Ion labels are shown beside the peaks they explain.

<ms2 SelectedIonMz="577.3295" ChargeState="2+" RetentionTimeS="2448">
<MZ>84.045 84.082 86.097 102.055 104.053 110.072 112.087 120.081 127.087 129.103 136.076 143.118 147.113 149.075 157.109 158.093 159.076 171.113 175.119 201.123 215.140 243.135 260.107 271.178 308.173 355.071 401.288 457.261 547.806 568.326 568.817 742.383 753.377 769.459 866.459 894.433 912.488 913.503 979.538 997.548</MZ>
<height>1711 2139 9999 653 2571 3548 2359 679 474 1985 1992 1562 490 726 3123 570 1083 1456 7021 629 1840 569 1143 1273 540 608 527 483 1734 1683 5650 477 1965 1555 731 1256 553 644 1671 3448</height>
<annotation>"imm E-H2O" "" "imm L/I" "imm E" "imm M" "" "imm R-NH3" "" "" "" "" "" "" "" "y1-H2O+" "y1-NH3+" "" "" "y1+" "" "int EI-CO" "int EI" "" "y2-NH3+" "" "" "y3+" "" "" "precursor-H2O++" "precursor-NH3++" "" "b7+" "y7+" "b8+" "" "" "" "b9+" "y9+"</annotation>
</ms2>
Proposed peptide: RPMPAAEILR
How sure: confident, 99%
Other candidates: none in contention
Modified residues: none
Molecular formula: C50H88N16O13S
Calculated monoisotopic mass: 1152.6437 Da
Error: +0.6 ppm
Bonds covered: 5 of 9
Source protein: Methionyl-tRNA formyltransferase (fmt, A1AZR0)
Position in protein: 279-288
Organism: Paracoccus denitrificans
Neutral mass: 1152.644 Da

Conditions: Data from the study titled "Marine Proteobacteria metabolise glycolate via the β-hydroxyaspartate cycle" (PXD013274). The sample under study is from Paracoccus denitrificans PD1222. Sample details: strain: PD1222; material: cells; time: mid-exponential phase; extract: SDS lysate, tryptic peptides (SP3). The protease used was trypsin. Measured on Q Exactive.